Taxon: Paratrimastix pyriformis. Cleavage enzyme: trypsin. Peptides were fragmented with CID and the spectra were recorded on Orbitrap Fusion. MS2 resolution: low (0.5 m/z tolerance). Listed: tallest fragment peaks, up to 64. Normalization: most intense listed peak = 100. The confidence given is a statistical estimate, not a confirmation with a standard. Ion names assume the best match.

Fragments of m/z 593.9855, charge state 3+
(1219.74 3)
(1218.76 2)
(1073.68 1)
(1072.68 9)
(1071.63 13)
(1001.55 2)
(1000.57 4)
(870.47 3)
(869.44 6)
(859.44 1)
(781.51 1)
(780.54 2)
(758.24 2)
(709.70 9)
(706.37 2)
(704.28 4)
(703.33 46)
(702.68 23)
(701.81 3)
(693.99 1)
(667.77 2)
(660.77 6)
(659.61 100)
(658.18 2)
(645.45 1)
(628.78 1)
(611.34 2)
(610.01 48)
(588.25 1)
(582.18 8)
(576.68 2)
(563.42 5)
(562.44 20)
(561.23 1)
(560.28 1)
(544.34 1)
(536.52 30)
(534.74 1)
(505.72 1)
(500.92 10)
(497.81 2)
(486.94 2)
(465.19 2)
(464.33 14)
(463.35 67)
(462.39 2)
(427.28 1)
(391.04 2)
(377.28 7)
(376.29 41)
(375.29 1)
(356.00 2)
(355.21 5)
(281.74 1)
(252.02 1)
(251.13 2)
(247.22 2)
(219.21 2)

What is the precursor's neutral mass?
Neutral mass = 3 × (m/z − 1.00728) = 1778.935 Da.

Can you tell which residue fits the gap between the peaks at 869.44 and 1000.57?
Difference 131.13, in line with methionine (M) (residue mass 131.04).

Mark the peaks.
376.29 y1 +K(tmt); 463.35 y2 +S; 562.44 y3 +V; 709.70 y4 +F; 355.21 y4++; 706.37 b4; 869.44 b5 +Y; 1000.57 b6 +M; 500.92 b6++; 1071.63 b7 +A; 536.52 b7++; 1218.76 b8 +F; 610.01 b8++; 659.61 b9++ +V; 703.33 b10++ +S; 377.28 y1 13C; 464.33 y2 13C; 870.47 b5 13C; 1001.55 b6 13C; 1072.68 b7 13C

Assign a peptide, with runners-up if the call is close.
(tmt)-VFDDYMAFVSK(tmt), 99%